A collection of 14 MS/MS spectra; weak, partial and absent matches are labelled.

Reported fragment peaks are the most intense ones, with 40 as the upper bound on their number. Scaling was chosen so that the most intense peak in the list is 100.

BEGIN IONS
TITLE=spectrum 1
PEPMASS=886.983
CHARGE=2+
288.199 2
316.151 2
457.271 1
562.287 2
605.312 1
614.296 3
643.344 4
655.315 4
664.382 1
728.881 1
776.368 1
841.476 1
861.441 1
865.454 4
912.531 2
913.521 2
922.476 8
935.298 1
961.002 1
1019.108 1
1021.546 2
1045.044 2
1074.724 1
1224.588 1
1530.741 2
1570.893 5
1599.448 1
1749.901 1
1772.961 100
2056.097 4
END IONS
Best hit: SDLVFLADLRPEEIR
Match confidence: 0.90
Could also be: none found
Theoretical neutral mass: 1771.9468 Da; Protein match: Carbohydrate sulfotransferase 14 (CHST14, Q8NCH0); Location: 186-200; Residues whose order the peaks leave open: S1-D2, V4-F5, L6-D8, L9-R10, P11-E13, I14-R15
Matched peaks: 288.199: y2, 316.151: b3, 562.287: b5, 643.344: y5, 861.441: b8, 912.531: y7, 1570.893: y13, 1772.961: prec

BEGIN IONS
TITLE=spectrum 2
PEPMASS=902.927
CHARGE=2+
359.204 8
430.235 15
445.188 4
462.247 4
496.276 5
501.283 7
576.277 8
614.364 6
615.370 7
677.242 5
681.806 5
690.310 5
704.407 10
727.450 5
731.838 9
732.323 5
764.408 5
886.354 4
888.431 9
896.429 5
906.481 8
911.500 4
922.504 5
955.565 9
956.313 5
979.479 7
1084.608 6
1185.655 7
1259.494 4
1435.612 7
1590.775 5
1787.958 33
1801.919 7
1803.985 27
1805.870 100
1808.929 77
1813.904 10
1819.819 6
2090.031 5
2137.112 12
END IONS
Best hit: DSEC[Carbamidomethyl]QTEDILIAAPSR
Match confidence: 0.90
Could also be: none found
Theoretical neutral mass: 1803.8309 Da; Protein match: Actin remodeling regulator NHS (NHS, Q6T4R5); Location: 446-461; Residues whose order the peaks leave open: D1-Q5, D8-I9, P14-R16
Matched peaks: 359.204: y3, 430.235: y4, 501.283: y5, 614.364: y6, 727.450: y7, 955.565: y9, 1084.608: y10, 1185.655: y11

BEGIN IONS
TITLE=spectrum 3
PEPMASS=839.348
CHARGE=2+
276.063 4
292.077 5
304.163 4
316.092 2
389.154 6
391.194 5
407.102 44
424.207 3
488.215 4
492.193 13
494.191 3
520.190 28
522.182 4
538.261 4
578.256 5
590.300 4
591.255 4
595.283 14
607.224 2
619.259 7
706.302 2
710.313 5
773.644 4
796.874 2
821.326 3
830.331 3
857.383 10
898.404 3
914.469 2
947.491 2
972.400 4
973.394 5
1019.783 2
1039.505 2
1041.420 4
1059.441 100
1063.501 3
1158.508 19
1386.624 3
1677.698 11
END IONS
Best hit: MC[Carbamidomethyl]DLVSDFDGFSER
Match confidence: 0.99
Could also be: none found
Theoretical neutral mass: 1676.6811 Da; Protein match: Adenylosuccinate synthetase isozyme 2 (ADSS2, P30520); Location: 181-194; Residues whose order the peaks leave open: M1-C2, E13-R14
Matched peaks: 276.063: int. C[Carbamidomethyl]D, 292.077: b2, 304.163: y2, 391.194: y3, 407.102: b3, 488.215: int. C[Carbamidomethyl]DLV, 492.193: a4, 520.190: b4, 538.261: y4, 578.256: y5-NH3, 595.283: y5, 619.259: b5, 706.302: b6, 710.313: y6, 821.326: b7, 830.331: prec-H2O(2+), 857.383: y7, 972.400: y8, 1041.420: y9-H2O, 1059.441: y9, 1158.508: y10, 1386.624: y12, 1677.698: prec

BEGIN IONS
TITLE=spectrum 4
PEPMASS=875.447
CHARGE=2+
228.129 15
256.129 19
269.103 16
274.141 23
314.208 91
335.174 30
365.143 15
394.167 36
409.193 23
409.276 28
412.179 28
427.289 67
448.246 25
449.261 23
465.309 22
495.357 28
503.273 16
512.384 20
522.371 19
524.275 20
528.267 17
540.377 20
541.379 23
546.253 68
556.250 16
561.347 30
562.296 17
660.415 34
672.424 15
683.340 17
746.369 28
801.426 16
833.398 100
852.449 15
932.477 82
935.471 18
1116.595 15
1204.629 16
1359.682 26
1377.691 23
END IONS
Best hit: VSSVSSSALVSSLHMMK
Match confidence: 0.99
Could also be: none found
Theoretical neutral mass: 1748.8801 Da; Protein match: Coatomer subunit gamma-2 (COPG2, Q9UBF2); Location: 152-168; Residues whose order the peaks leave open: V1-S3, A8-L9, S12-L13, M15-K17
Matched peaks: 256.129: b3-H2O, 274.141: b3, 409.193: y3, 546.253: y4, 746.369: y6, 833.398: y7, 932.477: y8, 1116.595: y10, 1204.629: b13, 1359.682: y13-H2O, 1377.691: y13

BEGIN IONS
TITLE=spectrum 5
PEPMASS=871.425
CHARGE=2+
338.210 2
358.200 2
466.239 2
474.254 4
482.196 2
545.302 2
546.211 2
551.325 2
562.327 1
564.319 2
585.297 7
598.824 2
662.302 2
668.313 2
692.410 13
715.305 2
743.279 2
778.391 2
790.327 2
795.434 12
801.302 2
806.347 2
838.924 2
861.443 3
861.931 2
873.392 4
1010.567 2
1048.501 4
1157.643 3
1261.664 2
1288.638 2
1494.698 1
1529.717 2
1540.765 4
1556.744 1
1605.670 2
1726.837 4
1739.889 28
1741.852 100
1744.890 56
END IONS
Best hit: SVEDDWSKPLPPSER
Match confidence: 0.90
Could also be: none found
Theoretical neutral mass: 1740.8319 Da; Protein match: ATP-dependent RNA helicase DDX3Y (DDX3Y, O15523); Location: 129-143; Residues whose order the peaks leave open: S1-D5, S7-K8, P9-L10, P11-R15
Matched peaks: 546.211: b5, 585.297: y5, 598.824: y10(2+), 795.434: y7, 801.302: b7-H2O, 1010.567: y9

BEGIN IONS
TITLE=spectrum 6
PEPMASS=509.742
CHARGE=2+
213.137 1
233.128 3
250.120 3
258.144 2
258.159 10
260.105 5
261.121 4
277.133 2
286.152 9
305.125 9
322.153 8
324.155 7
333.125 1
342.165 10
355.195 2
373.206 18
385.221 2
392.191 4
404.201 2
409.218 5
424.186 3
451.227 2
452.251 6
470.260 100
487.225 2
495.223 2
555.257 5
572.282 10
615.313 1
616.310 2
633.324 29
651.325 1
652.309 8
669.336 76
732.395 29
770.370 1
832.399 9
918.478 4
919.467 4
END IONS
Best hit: WYPYYAR
Match confidence: 0.90
Could also be: none found
Theoretical neutral mass: 1017.4709 Da; Protein match: EGF-like repeat and discoidin I-like domain-containing protein 3 (EDIL3, O43854); Location: 189-195; Residues whose order the peaks leave open: Y5-R7
Matched peaks: 322.153: a2, 392.191: y3-NH3, 409.218: y3, 424.186: int. YPY, 495.223: int. PYYA, 555.257: y4-NH3, 572.282: y4, 652.309: y5-NH3, 669.336: y5, 832.399: y6

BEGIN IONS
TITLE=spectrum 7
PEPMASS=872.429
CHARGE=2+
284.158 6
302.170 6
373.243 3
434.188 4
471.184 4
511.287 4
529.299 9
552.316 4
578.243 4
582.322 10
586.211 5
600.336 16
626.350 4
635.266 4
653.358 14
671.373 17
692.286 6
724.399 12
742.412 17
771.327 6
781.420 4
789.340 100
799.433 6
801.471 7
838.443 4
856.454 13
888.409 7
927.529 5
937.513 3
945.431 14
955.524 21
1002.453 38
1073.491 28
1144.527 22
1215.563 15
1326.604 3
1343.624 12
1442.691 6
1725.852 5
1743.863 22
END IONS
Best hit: unknown

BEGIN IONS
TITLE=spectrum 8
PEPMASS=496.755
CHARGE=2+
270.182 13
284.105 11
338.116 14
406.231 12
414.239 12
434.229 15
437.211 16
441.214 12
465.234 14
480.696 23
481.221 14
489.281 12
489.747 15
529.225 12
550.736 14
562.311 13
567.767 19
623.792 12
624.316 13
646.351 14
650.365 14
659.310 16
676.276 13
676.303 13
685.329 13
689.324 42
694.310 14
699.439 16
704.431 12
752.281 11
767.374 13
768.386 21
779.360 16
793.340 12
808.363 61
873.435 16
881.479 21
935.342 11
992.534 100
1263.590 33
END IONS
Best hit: no peptide assigned

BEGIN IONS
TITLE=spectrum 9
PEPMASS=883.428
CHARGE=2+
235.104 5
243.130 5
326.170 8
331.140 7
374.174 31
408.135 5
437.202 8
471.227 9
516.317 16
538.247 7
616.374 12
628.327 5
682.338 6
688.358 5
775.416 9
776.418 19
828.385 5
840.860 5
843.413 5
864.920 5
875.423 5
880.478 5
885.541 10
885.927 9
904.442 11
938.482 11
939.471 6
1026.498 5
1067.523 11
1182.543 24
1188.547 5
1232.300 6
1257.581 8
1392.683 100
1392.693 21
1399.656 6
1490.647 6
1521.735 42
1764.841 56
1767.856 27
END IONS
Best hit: not identified

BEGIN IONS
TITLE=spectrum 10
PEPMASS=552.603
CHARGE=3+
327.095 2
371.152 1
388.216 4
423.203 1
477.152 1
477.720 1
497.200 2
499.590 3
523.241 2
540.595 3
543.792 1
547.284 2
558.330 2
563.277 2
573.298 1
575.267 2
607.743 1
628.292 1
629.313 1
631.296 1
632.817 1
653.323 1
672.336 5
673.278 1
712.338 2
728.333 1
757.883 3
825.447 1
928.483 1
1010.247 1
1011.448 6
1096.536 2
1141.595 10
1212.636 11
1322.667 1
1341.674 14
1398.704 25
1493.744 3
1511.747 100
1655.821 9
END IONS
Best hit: no reliable match

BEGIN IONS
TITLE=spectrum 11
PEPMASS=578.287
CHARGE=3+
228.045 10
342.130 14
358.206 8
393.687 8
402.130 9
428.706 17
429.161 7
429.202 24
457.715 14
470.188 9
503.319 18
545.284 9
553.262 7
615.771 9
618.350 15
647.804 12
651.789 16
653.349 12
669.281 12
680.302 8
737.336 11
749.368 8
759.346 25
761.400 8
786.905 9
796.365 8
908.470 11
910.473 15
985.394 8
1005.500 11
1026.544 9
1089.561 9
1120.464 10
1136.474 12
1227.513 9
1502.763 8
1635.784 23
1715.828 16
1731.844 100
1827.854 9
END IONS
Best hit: unknown

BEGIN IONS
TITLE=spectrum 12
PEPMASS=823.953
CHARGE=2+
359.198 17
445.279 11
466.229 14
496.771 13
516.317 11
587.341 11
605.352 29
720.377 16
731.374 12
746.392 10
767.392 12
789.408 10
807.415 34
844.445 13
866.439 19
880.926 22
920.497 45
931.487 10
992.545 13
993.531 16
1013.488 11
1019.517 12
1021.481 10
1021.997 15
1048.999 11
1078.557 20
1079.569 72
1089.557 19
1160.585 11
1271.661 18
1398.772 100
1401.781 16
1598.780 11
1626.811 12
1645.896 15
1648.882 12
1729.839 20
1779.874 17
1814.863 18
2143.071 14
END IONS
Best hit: none found

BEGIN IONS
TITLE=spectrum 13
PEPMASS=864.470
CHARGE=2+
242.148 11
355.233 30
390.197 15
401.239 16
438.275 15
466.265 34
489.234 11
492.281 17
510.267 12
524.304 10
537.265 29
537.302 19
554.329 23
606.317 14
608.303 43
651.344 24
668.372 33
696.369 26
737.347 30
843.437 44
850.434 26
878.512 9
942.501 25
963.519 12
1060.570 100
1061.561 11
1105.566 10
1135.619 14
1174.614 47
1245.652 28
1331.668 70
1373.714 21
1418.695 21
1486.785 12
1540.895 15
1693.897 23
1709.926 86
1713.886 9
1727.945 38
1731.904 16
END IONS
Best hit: not identified

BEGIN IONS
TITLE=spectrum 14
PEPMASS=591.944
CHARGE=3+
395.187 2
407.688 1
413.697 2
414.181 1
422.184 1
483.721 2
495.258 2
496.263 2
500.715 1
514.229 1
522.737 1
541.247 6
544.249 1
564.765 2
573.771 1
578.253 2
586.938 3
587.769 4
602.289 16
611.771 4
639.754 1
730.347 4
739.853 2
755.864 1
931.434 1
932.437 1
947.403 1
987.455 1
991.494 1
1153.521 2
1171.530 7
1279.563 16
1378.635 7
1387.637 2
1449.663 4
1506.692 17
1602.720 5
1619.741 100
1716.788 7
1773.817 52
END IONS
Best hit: unidentified

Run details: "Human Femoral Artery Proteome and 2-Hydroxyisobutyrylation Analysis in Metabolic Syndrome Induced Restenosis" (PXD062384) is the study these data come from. Sample source (organism): Homo sapiens. Proteins were cut into peptides with trypsin. What were the spectra measured on? timsTOF Pro. Fragments with a clear isotope pattern were recalculated as singly charged ions.